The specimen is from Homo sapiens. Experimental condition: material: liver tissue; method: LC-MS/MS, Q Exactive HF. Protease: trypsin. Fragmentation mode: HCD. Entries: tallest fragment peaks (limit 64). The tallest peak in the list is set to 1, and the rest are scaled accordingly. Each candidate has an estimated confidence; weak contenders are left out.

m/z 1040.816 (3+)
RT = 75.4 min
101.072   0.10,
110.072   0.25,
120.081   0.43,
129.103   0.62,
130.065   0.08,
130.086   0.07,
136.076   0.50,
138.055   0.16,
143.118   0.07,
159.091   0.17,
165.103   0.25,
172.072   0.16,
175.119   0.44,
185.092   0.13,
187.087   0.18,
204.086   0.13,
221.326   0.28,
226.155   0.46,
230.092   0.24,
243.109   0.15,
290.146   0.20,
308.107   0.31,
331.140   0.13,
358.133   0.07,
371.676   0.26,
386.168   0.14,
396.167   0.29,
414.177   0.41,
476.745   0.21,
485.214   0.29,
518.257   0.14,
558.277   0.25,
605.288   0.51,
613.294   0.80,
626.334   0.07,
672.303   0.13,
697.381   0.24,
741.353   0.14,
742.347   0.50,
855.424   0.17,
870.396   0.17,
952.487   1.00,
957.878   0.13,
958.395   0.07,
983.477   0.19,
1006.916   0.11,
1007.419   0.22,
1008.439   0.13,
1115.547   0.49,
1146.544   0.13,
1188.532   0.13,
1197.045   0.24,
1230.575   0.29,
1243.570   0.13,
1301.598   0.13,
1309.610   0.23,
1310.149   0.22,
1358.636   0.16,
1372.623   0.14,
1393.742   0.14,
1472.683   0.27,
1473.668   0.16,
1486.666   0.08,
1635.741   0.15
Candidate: [+43.0058]-WTTAPKPTMADELYNQDYPIHSVEDR
Conf.: confident
Formula: C137H202N36O46S | Calculated mass: 3119.4295 Da | Backbone bonds with an ion: 18 of 25 | Protein: Glycine amidinotransferase, mitochondrial (GATM, P50440) | Taxon: Homo sapiens | Precursor neutral mass: 3119.426 Da
Ion assignments:
101.072   0.10 <imm(Q)>,
110.072   0.25 <imm(H)>,
120.081   0.43 <unassigned>,
129.103   0.62 <unassigned>,
130.065   0.08 <unassigned>,
130.086   0.07 <unassigned>,
136.076   0.50 <imm(Y)>,
138.055   0.16 <unassigned>,
143.118   0.07 <unassigned>,
159.091   0.17 <imm(W)>,
165.103   0.25 <unassigned>,
172.072   0.16 <unassigned>,
175.119   0.44 <y1>,
185.092   0.13 <unassigned>,
187.087   0.18 <unassigned>,
204.086   0.13 <unassigned>,
221.326   0.28 <unassigned>,
226.155   0.46 <int PK>,
230.092   0.24 <b1>,
243.109   0.15 <int NQ>,
290.146   0.20 <y2>,
308.107   0.31 <unassigned>,
331.140   0.13 <b2>,
358.133   0.07 <int NQD>,
371.676   0.26 <y6++>,
386.168   0.14 <unassigned>,
396.167   0.29 <unassigned>,
414.177   0.41 <b3-H2O>,
476.745   0.21 <y8++>,
485.214   0.29 <b4-H2O>,
518.257   0.14 <y4>,
558.277   0.25 <y9++>,
605.288   0.51 <y5>,
613.294   0.80 <b11-H2O++>,
626.334   0.07 <int PKPTMA>,
672.303   0.13 <unassigned>,
697.381   0.24 <unassigned>,
741.353   0.14 <unassigned>,
742.347   0.50 <y6>,
855.424   0.17 <y7>,
870.396   0.17 <unassigned>,
952.487   1.00 <y8>,
957.878   0.13 <unassigned>,
958.395   0.07 <unassigned>,
983.477   0.19 <unassigned>,
1006.916   0.11 <unassigned>,
1007.419   0.22 <unassigned>,
1008.439   0.13 <unassigned>,
1115.547   0.49 <y9>,
1146.544   0.13 <unassigned>,
1188.532   0.13 <y20-NH3++>,
1197.045   0.24 <y20++>,
1230.575   0.29 <y10>,
1243.570   0.13 <b11>,
1301.598   0.13 <unassigned>,
1309.610   0.23 <y22++>,
1310.149   0.22 <unassigned>,
1358.636   0.16 <y11>,
1372.623   0.14 <b12>,
1393.742   0.14 <unassigned>,
1472.683   0.27 <y12>,
1473.668   0.16 <b25++>,
1486.666   0.08 <unassigned>,
1635.741   0.15 <y13>